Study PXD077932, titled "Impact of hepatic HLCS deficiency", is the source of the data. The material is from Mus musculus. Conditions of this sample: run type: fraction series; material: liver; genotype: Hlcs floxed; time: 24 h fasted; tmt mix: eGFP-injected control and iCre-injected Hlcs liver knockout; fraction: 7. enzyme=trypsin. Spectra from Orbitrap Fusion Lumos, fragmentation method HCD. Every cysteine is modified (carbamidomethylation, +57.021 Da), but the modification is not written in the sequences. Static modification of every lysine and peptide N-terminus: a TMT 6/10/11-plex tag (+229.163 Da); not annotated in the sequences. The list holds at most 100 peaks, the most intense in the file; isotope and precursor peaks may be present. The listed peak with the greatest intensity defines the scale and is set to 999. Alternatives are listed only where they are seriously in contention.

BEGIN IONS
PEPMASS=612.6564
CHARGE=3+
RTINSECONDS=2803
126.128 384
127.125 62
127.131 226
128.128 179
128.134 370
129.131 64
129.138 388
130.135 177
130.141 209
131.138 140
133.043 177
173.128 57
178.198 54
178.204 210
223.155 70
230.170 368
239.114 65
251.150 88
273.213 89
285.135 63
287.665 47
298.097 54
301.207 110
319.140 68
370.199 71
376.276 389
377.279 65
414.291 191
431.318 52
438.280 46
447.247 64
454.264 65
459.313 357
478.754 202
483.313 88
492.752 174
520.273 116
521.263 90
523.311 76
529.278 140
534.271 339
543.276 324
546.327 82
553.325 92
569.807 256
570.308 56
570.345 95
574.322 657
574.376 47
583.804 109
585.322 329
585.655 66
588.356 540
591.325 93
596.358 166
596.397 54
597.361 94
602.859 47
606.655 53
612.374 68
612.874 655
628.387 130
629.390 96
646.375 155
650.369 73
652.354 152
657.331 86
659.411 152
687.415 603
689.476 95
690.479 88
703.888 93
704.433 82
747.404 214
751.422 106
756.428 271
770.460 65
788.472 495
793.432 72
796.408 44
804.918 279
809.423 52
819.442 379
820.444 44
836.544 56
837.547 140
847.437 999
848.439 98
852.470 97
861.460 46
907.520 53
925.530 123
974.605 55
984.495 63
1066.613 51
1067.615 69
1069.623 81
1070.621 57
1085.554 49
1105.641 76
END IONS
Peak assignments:
126.128 tag reporter
127.125 tag reporter
127.131 tag reporter
128.128 tag reporter
128.134 tag reporter
129.131 tag reporter
129.138 tag reporter
130.135 tag reporter
130.141 tag reporter
131.138 tag reporter
133.043 immonium C(cam)
230.170 intact tag
273.213 a1
301.207 b1
376.276 y1
377.279 y1 iso1
414.291 b2
459.313 y2-CH4SO
492.752 b6++
523.311 y2
534.271 b7-H2O++
543.276 b7++
546.327 a3
574.322 b3
583.804 b8-H2O++
588.356 y3-CH4SO
591.325 p-CH4SO+++
606.655 p-H2O+++
652.354 y3
657.331 b9++
751.422 y4
788.472 y5-CH4SO
819.442 a5
820.444 a5 iso1
847.437 b5
848.439 b5 iso1
852.470 y5
925.530 y6-CH4SO
984.495 b6
1085.554 y7-CH4SO
Candidate: ALCLCHTVEM[Oxidation]K
Match confidence: 99%
Precursor mass error: -1.9 ppm; Cleavages seen: 9 of 10; Species: Mus musculus